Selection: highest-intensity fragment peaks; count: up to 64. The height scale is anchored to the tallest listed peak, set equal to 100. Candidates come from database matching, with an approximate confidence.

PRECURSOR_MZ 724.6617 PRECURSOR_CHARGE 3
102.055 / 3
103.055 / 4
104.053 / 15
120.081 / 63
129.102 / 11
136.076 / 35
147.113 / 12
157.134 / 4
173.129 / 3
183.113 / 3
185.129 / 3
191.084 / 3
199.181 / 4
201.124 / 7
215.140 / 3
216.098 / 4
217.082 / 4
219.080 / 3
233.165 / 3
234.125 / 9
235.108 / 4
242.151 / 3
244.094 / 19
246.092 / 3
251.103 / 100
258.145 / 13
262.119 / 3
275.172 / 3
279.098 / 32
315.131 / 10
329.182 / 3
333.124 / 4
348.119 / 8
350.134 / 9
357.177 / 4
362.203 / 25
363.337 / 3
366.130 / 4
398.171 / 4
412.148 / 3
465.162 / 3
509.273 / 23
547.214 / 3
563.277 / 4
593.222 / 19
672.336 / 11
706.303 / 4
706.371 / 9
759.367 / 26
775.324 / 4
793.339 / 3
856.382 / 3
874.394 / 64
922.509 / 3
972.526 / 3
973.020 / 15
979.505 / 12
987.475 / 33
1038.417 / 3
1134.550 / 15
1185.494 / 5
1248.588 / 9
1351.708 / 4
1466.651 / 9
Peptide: DYADGAISMNFLDSYFSQK (0.99)
Modifications: none | Elemental formula: C97H138N22O33S | Theoretical neutral mass: 2170.9517 Da | Backbone bonds with an ion: 16 of 18 | Source protein: Desmoglein-3 (DSG3, P32926) | Organism: Homo sapiens
Peaks accounted for:
102.055 / 3 n/a
103.055 / 4 n/a
104.053 / 15 immonium M
120.081 / 63 immonium F
129.102 / 11 y1-18
136.076 / 35 immonium Y
147.113 / 12 y1
157.134 / 4 AI-28 internal
173.129 / 3 IS-28 internal
183.113 / 3 IS-18 internal
185.129 / 3 AI internal
191.084 / 3 SM-28 internal
199.181 / 4 n/a
201.124 / 7 IS internal
215.140 / 3 n/a
216.098 / 4 SQ internal
217.082 / 4 n/a
219.080 / 3 SM internal
233.165 / 3 n/a
234.125 / 9 NF-28 internal
235.108 / 4 YA internal
242.151 / 3 GAI internal
244.094 / 19 ADG internal
246.092 / 3 MN internal
251.103 / 100 a2
258.145 / 13 y2-17
262.119 / 3 NF internal
275.172 / 3 y2
279.098 / 32 b2
315.131 / 10 ADGA internal
329.182 / 3 GAIS internal
333.124 / 4 SMN internal
348.119 / 8 DSY-18 internal
350.134 / 9 b3
357.177 / 4 DGAI internal
362.203 / 25 y3
363.337 / 3 n/a
366.130 / 4 DSY internal
398.171 / 4 SYF internal
412.148 / 3 n/a
465.162 / 3 b4
509.273 / 23 y4
547.214 / 3 n/a
563.277 / 4 n/a
593.222 / 19 b6
672.336 / 11 y5
706.303 / 4 b7
706.371 / 9 n/a
759.367 / 26 y6
775.324 / 4 b8-18
793.339 / 3 b8
856.382 / 3 y7-18
874.394 / 64 y7
922.509 / 3 n/a
972.526 / 3 n/a
973.020 / 15 n/a
979.505 / 12 n/a
987.475 / 33 y8
1038.417 / 3 b10
1134.550 / 15 y9
1185.494 / 5 b11
1248.588 / 9 y10
1351.708 / 4 n/a
1466.651 / 9 y12

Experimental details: The sample material stems from Homo sapiens. Recorded for this sample: material: stimulated saliva; extract: LysC and trypsin digest; method: nano-LC C18 reversed phase, Q Exactive HF, top12 DDA HCD. Proteolysis: trypsin. The fragments were produced by HCD.